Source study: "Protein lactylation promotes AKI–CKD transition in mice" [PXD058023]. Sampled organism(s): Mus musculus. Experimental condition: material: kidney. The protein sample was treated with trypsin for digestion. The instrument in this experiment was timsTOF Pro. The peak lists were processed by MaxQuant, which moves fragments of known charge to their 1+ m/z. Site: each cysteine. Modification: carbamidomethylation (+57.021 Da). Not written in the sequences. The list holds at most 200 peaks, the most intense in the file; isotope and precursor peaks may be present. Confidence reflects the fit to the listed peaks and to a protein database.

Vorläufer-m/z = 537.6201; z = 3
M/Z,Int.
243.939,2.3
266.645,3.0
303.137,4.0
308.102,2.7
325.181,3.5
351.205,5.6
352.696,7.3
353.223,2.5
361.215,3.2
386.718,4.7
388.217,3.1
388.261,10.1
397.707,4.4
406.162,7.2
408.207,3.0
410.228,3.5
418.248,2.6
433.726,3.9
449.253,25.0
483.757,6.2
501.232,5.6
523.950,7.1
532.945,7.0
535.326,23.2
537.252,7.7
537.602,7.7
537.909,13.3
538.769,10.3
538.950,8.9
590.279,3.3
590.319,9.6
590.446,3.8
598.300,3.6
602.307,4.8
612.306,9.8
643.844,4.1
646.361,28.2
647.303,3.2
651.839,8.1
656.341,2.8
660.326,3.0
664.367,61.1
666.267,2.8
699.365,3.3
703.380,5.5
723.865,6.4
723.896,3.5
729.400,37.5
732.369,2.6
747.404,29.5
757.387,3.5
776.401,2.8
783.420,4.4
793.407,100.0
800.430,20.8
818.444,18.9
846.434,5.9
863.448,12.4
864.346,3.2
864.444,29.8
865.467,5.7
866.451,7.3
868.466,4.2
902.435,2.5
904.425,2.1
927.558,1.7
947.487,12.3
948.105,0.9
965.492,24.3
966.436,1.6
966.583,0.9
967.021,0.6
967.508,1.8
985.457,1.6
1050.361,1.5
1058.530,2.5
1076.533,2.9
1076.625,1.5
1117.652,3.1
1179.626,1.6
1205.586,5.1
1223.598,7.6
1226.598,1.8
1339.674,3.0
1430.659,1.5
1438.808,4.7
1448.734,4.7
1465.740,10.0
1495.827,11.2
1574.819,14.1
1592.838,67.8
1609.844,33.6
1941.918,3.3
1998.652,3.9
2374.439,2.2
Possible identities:
* KTAMK(+86.04)TAEEFLQK | 0.90
Mass error: -0.0 ppm
Intensity explained: 52%
Cleavages seen: 7 of 12
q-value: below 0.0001
Species: Mus musculus
Measured neutral mass: 1609.838 Da
Stretches of unproven order: K1-M4, L11-K13
Fragment annotation: 388.261 -> y3+; 535.326 -> y4+; 664.367 -> y5+; 793.407 -> y6+; 864.444 -> y7+; 965.492 -> y8+; 1179.626 -> y9+; 590.319 -> y9++; 646.361 -> b5+; 747.404 -> b6+; 818.444 -> b7+; 947.487 -> b8+; 1076.533 -> b9+; 1223.598 -> b10+; 612.306 -> b10++; 846.434 -> y7-H2O+; 1465.740 -> y12-NH3+; 729.400 -> b6-H2O+; 800.430 -> b7-H2O+; 1058.530 -> b9-H2O+; 1205.586 -> b10-H2O+; 660.326 -> b11-NH3++; 723.865 -> b12-H2O++; 406.162 -> int(EEF)